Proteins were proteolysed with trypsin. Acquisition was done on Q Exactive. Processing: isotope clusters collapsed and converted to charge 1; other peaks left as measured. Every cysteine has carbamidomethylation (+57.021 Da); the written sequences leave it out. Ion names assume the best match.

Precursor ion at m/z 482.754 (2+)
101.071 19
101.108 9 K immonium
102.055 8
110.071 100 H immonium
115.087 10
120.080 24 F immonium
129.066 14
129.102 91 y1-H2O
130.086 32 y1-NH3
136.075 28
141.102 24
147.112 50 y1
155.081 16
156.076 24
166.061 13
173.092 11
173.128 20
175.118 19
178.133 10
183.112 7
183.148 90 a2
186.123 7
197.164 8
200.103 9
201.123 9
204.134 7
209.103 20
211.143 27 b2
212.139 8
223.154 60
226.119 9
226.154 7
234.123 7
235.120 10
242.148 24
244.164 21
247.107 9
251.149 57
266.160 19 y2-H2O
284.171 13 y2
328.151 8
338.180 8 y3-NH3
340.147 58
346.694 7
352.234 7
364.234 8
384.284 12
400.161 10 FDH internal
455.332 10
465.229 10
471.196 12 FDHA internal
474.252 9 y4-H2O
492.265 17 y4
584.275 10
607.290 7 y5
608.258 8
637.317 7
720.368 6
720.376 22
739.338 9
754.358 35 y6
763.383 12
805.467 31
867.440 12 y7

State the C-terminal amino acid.
The residue is lysine (K).

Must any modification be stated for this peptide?
The answer is no.

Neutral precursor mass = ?
963.493 Da; that is (m/z − 1.00728) times 2.

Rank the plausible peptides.
PLFDHAHK 99%

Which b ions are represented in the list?
b2.

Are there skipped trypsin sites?
Zero missed sites.

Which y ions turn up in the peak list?
y1, y2, y4, y5, y6 and y7.

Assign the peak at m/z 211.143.
The peak at m/z 211.143 is b2: the first 2 residues (PL), charge 1+.